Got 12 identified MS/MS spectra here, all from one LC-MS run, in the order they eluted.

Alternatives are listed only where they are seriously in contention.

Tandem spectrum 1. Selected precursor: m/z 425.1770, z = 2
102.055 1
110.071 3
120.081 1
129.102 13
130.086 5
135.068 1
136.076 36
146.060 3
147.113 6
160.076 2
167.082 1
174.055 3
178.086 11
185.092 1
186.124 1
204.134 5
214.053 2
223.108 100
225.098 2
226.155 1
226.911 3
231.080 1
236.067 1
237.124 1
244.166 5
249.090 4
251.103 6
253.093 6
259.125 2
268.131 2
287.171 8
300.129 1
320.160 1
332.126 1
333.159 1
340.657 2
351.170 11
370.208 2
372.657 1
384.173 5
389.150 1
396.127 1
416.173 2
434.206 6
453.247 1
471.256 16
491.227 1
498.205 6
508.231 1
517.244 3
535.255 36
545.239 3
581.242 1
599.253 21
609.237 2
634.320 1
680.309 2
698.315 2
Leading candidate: SYTM[Oxidation]M[Oxidation]GK
Estimated probability: 99%
Runners-up: none
Theoretical neutral mass: 848.3408 Da | Share of listed intensity explained: 74% | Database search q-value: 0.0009
Peak assignments:
- 129.10: y(1)-H2O
- 130.09: y(1)-NH3
- 136.08: immonium Y
- 147.11: y(1)
- 186.12: y(2)-H2O
- 204.13: y(2)
- 223.11: a(2)
- 231.08: internal-TM[Oxidation]-H2O
- 249.09: internal-TM[Oxidation]
- 251.10: b(2)
- 268.13: y(5)-CH4SO++
- 287.17: y(3)-CH4SO
- 300.13: y(5)++
- 333.16: y(3)-H2O
- 351.17: y(3)
- 372.66: y(6)-H2O++
- 396.13: internal-TM[Oxidation]M[Oxidation]
- 416.17: precursor-H2O++
- 434.21: y(4)-CH4SO
- 498.21: y(4)
- 535.26: y(5)-CH4SO
- 581.24: y(5)-H2O
- 599.25: y(5)
- 698.32: y(6)-CH4SO

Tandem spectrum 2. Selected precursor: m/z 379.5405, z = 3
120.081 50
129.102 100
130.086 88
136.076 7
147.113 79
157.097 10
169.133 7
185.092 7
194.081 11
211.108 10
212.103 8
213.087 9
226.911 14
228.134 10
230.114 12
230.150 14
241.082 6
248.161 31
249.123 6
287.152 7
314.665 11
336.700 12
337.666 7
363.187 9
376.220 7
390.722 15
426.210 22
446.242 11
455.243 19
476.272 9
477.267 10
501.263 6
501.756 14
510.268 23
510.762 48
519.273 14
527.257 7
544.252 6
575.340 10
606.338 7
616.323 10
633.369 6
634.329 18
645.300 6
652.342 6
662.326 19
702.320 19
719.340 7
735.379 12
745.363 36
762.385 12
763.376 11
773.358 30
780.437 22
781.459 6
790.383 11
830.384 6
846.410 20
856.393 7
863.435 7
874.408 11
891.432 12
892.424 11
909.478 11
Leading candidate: VQEFRTGATK
Estimated probability: 99%
Runners-up: none
Theoretical neutral mass: 1135.5986 Da | Share of listed intensity explained: 55% | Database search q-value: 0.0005
Peak assignments:
- 120.08: immonium F
- 129.10: y(1)-H2O
- 130.09: y(1)-NH3
- 147.11: y(1)
- 211.11: b(2)-NH3
- 212.10: internal-TGA-H2O
- 228.13: b(2)
- 230.11: internal-TGA
- 230.15: y(2)-H2O
- 248.16: y(2)
- 376.22: y(4)
- 390.72: y(7)++
- 446.24: y(8)-H2O++
- 455.24: y(8)++
- 477.27: y(5)
- 510.27: y(9)-H2O++
- 510.76: y(9)-NH3++
- 519.27: y(9)++
- 633.37: y(6)
- 780.44: y(7)
- 909.48: y(8)

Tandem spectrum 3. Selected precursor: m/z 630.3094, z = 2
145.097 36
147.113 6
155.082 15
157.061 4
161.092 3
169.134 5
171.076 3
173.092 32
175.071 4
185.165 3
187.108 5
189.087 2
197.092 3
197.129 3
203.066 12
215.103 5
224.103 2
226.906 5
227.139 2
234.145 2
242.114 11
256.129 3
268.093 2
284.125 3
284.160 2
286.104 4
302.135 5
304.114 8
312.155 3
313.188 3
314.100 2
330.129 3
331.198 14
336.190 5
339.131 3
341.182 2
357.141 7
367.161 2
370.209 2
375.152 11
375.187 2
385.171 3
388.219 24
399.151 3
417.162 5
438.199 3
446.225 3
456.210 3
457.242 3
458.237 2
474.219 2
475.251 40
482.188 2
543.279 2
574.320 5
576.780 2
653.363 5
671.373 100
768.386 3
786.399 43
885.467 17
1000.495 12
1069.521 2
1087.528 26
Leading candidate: ATSDVDPVSGPSK
Estimated probability: 99%
Runners-up: none
Theoretical neutral mass: 1258.6041 Da | Share of listed intensity explained: 91% | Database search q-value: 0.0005
Peak assignments:
- 145.10: a(2)
- 147.11: y(1)
- 155.08: b(2)-H2O
- 161.09: internal-TS-CO
- 169.13: internal-PV-CO
- 171.08: internal-TS-H2O
- 173.09: b(2)
- 175.07: internal-SD-CO
- 187.11: internal-VS
- 189.09: internal-TS
- 197.13: internal-PV
- 203.07: internal-SD
- 215.10: internal-DV
- 234.15: y(2)
- 242.11: b(3)-H2O
- 284.13: internal-SDV-H2O
- 284.16: internal-PVS
- 286.10: internal-TSD-H2O
- 302.14: internal-SDV
- 304.11: internal-TSD
- 312.16: internal-VDP
- 313.19: y(3)-H2O
- 330.13: internal-DVD
- 331.20: y(3)
- 336.19: y(7)++
- 341.18: internal-PVSG
- 357.14: b(4)-H2O
- 370.21: y(4)-H2O
- 375.15: b(4)
- 388.22: y(4)
- 417.16: internal-SDVD
- 446.23: a(5)
- 456.21: b(5)-H2O
- 457.24: y(5)-H2O
- 474.22: b(5)
- 475.25: y(5)
- 574.32: y(6)
- 653.36: y(7)-H2O
- 671.37: y(7)
- 768.39: y(8)-H2O
- 786.40: y(8)
- 885.47: y(9)
- 1000.50: y(10)
- 1069.52: y(11)-H2O
- 1087.53: y(11)

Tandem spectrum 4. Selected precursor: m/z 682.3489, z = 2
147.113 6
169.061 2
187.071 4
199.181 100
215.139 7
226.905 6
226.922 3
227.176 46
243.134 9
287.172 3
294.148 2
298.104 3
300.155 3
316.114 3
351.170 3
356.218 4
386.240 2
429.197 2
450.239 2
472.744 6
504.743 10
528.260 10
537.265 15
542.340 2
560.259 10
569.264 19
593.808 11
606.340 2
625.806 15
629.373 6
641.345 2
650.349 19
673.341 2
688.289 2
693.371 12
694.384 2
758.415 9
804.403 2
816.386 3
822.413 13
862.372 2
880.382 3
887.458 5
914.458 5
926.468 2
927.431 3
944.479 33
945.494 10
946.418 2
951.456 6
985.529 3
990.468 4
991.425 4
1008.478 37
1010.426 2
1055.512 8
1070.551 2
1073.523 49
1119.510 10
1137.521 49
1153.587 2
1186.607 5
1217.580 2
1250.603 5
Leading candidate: LLEGEESRVGM[Oxidation]K
Estimated probability: 99%
Runners-up: none
Theoretical neutral mass: 1362.6813 Da | Share of listed intensity explained: 90% | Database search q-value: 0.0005
Peak assignments:
- 147.11: y(1)
- 169.06: internal-EG-H2O
- 187.07: internal-EG
- 199.18: a(2)
- 215.14: internal-LE-CO
- 227.18: b(2)
- 243.13: internal-LE
- 287.17: y(3)-CH4SO
- 294.15: y(2)
- 298.10: internal-EGE-H2O
- 300.16: internal-LEG
- 316.11: internal-EGE
- 351.17: y(3)
- 356.22: b(3)
- 386.24: y(4)-CH4SO
- 429.20: internal-LEGE
- 450.24: y(4)
- 472.74: y(9)-CH4SO++
- 504.74: y(9)++
- 537.27: y(10)-CH4SO++
- 542.34: y(5)-CH4SO
- 560.26: y(10)-H2O++
- 569.26: y(10)++
- 593.81: y(11)-CH4SO++
- 606.34: y(5)
- 625.81: y(11)++
- 629.37: y(6)-CH4SO
- 650.35: precursor-CH4SO++
- 673.34: precursor-H2O++
- 693.37: y(6)
- 758.42: y(7)-CH4SO
- 804.40: y(7)-H2O
- 822.41: y(7)
- 887.46: y(8)-CH4SO
- 914.46: b(8)
- 944.48: y(9)-CH4SO
- 951.46: y(8)
- 990.47: y(9)-H2O
- 1008.48: y(9)
- 1070.55: b(10)
- 1073.52: y(10)-CH4SO
- 1119.51: y(10)-H2O
- 1137.52: y(10)
- 1153.59: b(11)-CH4SO
- 1186.61: y(11)-CH4SO
- 1217.58: b(11)
- 1250.60: y(11)

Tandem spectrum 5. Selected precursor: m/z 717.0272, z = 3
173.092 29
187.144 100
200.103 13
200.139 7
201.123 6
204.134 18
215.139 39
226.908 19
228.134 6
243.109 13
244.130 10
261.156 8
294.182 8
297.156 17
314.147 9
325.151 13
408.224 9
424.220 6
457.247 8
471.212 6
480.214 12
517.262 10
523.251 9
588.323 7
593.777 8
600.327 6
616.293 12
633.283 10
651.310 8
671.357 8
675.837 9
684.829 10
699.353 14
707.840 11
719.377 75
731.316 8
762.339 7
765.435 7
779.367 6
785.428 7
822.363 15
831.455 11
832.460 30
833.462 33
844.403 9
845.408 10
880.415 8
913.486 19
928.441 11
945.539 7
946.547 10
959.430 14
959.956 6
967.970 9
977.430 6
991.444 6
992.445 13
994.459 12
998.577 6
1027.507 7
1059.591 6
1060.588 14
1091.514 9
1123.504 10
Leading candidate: TLVSRNNQLENTQQDNFK
Estimated probability: 99%
Runners-up: none
Theoretical neutral mass: 2148.0560 Da | Share of listed intensity explained: 32% | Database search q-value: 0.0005
Peak assignments:
- 187.14: a(2)
- 215.14: b(2)
- 294.18: y(2)
- 408.22: y(3)
- 457.25: b(8)++
- 523.25: y(4)
- 651.31: y(5)
- 762.34: y(6)-NH3
- 779.37: y(6)
- 785.43: b(7)
- 880.42: y(7)
- 913.49: b(8)
- 928.44: b(16)++
- 967.97: y(16)++
- 977.43: y(8)-NH3
- 994.46: y(8)
- 1123.50: y(9)

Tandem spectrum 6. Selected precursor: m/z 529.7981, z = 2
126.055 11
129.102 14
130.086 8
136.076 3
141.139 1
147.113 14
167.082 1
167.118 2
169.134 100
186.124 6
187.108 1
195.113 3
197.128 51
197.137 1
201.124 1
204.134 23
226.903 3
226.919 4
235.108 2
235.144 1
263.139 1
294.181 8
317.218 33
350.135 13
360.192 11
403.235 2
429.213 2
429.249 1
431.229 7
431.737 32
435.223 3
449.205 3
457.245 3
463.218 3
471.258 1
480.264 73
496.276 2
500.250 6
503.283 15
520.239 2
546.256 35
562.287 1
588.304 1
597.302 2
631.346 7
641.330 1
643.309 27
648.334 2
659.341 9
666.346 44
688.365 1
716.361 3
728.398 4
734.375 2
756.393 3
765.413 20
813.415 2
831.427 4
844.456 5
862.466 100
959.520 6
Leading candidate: VPPVYADLGK
Estimated probability: 99%
Runners-up: none
Theoretical neutral mass: 1057.5808 Da | Share of listed intensity explained: 91% | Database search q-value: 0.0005
Peak assignments:
- 129.10: y(1)-H2O
- 130.09: y(1)-NH3
- 136.08: immonium Y
- 147.11: y(1)
- 167.12: internal-PP-CO
- 169.13: a(2)
- 186.12: y(2)-H2O
- 187.11: y(2)-NH3
- 195.11: internal-PP
- 197.13: b(2)
- 204.13: y(2)
- 235.11: internal-YA
- 235.14: internal-VY-CO
- 263.14: internal-VY
- 294.18: b(3)
- 317.22: y(3)
- 350.14: internal-YAD
- 360.19: internal-PVY
- 431.23: internal-PVYA
- 431.74: y(8)++
- 449.21: internal-VYAD
- 457.25: internal-PPVY
- 463.22: internal-YADL
- 471.26: y(9)-H2O++
- 480.26: y(9)++
- 503.28: y(5)
- 546.26: internal-PVYAD
- 643.31: internal-PPVYAD
- 648.33: y(6)-H2O
- 659.34: internal-PVYADL
- 666.35: y(6)
- 765.41: y(7)
- 844.46: y(8)-H2O
- 862.47: y(8)
- 959.52: y(9)

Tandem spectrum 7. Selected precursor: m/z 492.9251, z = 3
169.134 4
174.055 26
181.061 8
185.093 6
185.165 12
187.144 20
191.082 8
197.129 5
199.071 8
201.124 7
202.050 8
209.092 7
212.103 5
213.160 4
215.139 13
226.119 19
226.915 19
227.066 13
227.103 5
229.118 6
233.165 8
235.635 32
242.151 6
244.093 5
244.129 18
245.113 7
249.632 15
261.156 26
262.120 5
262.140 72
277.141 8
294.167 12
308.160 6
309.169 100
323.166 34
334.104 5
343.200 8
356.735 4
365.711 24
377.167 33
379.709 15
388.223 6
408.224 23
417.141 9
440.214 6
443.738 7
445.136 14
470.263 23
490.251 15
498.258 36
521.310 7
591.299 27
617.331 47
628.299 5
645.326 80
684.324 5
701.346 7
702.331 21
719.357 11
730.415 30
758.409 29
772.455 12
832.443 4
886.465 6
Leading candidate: HRGFFLQTLDDK
Estimated probability: 99%
Runners-up: none
Theoretical neutral mass: 1475.7521 Da | Share of listed intensity explained: 58% | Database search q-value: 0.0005
Peak assignments:
- 187.14: internal-TL-CO
- 197.13: internal-TL-H2O
- 201.12: internal-LD-CO
- 215.14: internal-TL
- 229.12: internal-LD
- 242.15: internal-LQ
- 244.13: y(2)-H2O
- 245.11: y(2)-NH3
- 249.63: b(4)++
- 262.14: y(2)
- 277.14: b(2)-NH3
- 294.17: b(2)
- 323.17: b(5)++
- 343.20: internal-LQT
- 377.17: y(3)
- 379.71: b(6)++
- 443.74: b(7)++
- 470.26: a(4)
- 490.25: y(4)
- 498.26: b(4)
- 591.30: y(5)
- 617.33: a(5)
- 628.30: b(5)-NH3
- 645.33: b(5)
- 701.35: y(6)-H2O
- 702.33: y(6)-NH3
- 719.36: y(6)
- 730.42: a(6)
- 758.41: b(6)
- 832.44: y(7)
- 886.47: b(7)

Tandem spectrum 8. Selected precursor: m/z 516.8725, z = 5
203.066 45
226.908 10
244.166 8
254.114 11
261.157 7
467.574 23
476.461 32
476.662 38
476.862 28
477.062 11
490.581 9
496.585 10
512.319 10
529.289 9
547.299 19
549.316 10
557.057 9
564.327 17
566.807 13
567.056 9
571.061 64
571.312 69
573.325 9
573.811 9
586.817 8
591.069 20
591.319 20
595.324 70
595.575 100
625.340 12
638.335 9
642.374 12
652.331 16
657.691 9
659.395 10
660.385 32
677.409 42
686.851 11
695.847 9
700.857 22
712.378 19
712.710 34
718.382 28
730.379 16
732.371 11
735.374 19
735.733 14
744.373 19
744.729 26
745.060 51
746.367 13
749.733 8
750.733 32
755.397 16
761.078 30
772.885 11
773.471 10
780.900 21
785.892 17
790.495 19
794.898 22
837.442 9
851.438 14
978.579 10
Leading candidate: DSPGLGYRPRPNYESTLIRFNK
Estimated probability: 90%
Runners-up: none
Theoretical neutral mass: 2579.3245 Da | Share of listed intensity explained: 25% | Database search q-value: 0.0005
Peak assignments:
- 203.07: b(2)
- 261.16: y(2)
- 476.46: y(20)^5
- 476.66: y(20)^5 isotope
- 476.86: y(20)^5 2nd isotope
- 477.06: y(20)^5 3rd isotope
- 547.30: y(4)-NH3
- 564.33: y(4)
- 660.39: y(5)-NH3
- 677.41: y(5)
- 761.08: y(19)+++
- 773.47: y(6)-NH3
- 790.50: y(6)
- 978.58: y(8)

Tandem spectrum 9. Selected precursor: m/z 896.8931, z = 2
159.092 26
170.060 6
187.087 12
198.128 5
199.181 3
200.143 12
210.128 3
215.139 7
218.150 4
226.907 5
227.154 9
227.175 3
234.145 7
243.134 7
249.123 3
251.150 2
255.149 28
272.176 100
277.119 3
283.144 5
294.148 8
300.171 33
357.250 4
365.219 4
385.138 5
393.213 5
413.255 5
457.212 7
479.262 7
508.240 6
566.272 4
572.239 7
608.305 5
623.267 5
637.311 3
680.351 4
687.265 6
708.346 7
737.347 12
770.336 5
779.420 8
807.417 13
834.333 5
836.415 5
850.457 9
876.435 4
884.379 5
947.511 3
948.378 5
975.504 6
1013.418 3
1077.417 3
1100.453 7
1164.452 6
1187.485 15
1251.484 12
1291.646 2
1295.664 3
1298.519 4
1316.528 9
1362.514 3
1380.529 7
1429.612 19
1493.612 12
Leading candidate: WILESSENFDDYM[Oxidation]K
Estimated probability: 99%
Runners-up: none
Theoretical neutral mass: 1791.7662 Da | Share of listed intensity explained: 62% | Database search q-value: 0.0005
Peak assignments:
- 159.09: immonium W
- 199.18: internal-IL-CO
- 215.14: internal-LE-CO
- 227.18: internal-IL
- 243.13: internal-LE
- 272.18: a(2)
- 277.12: y(2)-NH3
- 294.15: y(2)
- 300.17: b(2)
- 393.21: y(3)-CH4SO
- 413.26: b(3)
- 457.21: y(3)
- 508.24: y(4)-CH4SO
- 572.24: y(4)
- 623.27: y(5)-CH4SO
- 687.27: y(5)
- 770.34: y(6)-CH4SO
- 834.33: y(6)
- 884.38: y(7)-CH4SO
- 948.38: y(7)
- 1013.42: y(8)-CH4SO
- 1077.42: y(8)
- 1100.45: y(9)-CH4SO
- 1164.45: y(9)
- 1187.49: y(10)-CH4SO
- 1251.48: y(10)
- 1316.53: y(11)-CH4SO
- 1362.51: y(11)-H2O
- 1380.53: y(11)
- 1429.61: y(12)-CH4SO
- 1493.61: y(12)

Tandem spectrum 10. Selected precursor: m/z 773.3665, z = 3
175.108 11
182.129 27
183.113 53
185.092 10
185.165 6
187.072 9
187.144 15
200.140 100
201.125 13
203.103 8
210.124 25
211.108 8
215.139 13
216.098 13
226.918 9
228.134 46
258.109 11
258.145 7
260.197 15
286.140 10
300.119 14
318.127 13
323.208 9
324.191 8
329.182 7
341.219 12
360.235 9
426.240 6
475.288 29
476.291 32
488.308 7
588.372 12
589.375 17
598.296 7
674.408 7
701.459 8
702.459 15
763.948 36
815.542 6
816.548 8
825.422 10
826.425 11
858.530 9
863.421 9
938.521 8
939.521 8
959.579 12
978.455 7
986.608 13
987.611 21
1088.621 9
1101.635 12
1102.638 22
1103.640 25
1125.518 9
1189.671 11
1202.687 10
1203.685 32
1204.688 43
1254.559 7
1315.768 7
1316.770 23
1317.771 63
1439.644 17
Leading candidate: TTDISFTIGQEFDETTGDGRK
Estimated probability: 90%
Runners-up: none
Theoretical neutral mass: 2317.0710 Da | Share of listed intensity explained: 11% | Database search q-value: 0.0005
Peak assignments:
- 175.11: a(2)
- 185.09: b(2)-H2O
- 203.10: b(2)
- 300.12: b(3)-H2O
- 318.13: b(3)
- 360.24: y(3)
- 863.42: y(8)
- 978.46: y(9)
- 1125.52: y(10)
- 1254.56: y(11)
- 1439.64: y(13)

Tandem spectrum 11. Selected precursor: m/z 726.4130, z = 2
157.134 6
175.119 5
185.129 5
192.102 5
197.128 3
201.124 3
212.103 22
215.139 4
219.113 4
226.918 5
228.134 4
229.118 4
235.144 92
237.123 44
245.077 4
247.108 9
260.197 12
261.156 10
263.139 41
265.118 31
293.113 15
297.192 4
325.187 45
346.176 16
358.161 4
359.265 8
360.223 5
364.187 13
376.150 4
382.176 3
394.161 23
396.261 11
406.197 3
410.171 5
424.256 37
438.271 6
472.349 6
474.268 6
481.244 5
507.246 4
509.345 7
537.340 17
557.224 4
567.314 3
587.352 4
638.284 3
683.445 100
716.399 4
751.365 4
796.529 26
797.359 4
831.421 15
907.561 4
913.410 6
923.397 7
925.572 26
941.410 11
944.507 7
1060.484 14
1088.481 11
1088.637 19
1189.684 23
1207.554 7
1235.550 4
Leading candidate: VYTYEIPNLVLK
Estimated probability: 99%
Runners-up: none
Theoretical neutral mass: 1450.8072 Da | Share of listed intensity explained: 76% | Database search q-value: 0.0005
Peak assignments:
- 212.10: internal-PN
- 228.13: internal-NL
- 235.14: a(2)
- 237.12: internal-YT-CO
- 247.11: internal-YT-H2O
- 260.20: y(2)
- 263.14: b(2)
- 265.12: internal-YT
- 293.11: internal-YE
- 325.19: internal-IPN
- 346.18: b(3)-H2O
- 359.27: y(3)
- 364.19: b(3)
- 376.15: internal-TYE-H2O
- 394.16: internal-TYE
- 406.20: internal-YEI
- 424.26: internal-PNLV
- 438.27: internal-IPNL
- 472.35: y(4)
- 507.25: internal-TYEI
- 537.34: internal-PNLVL
- 557.22: internal-YTYE
- 638.28: b(5)-H2O
- 683.45: y(6)
- 751.37: b(6)-H2O
- 796.53: y(7)
- 907.56: y(8)-H2O
- 925.57: y(8)
- 1088.64: y(9)
- 1189.68: y(10)

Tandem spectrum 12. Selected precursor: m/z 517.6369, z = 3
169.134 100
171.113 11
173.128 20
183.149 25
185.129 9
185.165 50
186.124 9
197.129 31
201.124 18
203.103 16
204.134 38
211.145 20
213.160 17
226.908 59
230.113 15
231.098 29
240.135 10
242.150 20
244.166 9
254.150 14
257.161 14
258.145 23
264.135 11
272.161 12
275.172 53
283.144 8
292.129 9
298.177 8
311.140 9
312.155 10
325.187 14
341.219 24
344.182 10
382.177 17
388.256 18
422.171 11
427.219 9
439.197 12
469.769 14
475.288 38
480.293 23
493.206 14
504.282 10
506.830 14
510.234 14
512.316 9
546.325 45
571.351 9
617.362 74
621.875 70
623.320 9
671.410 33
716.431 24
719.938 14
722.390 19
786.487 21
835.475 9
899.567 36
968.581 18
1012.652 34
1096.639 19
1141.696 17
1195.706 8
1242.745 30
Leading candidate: VIQYFALVAASLAGK
Estimated probability: 99%
Runners-up: none
Theoretical neutral mass: 1549.8868 Da | Share of listed intensity explained: 40% | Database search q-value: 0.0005
Peak assignments:
- 185.17: a(2)
- 186.12: y(2)-H2O
- 204.13: y(2)
- 213.16: b(2)
- 230.11: internal-AAS
- 242.15: internal-VAA
- 254.15: internal-ASL-H2O
- 257.16: y(3)-H2O
- 258.15: y(3)-NH3
- 272.16: internal-ASL
- 275.17: y(3)
- 341.22: b(3)
- 382.18: internal-YFA
- 388.26: y(4)
- 439.20: internal-QYF
- 475.29: y(5)
- 504.28: b(4)
- 510.23: internal-QYFA
- 546.33: y(6)
- 617.36: y(7)
- 716.43: y(8)
- 722.39: b(6)
- 835.48: b(7)

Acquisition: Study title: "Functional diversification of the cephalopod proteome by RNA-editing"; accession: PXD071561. The biological source of the sample is Doryteuthis pealeii. The study examines how extensive ADAR-mediated RNA editing in the squid Doryteuthis pealeii diversifies its proteome. Recoded peptides were measured by quantitative proteomics, together with acetylation, ADP-ribosylation and ubiquitin enrichments and matching abundance runs, to assess effects on protein stability, localization, modifications and activity. Protease: trypsin. The instrument in this experiment was Orbitrap Exploris 480; ions were fragmented by HCD.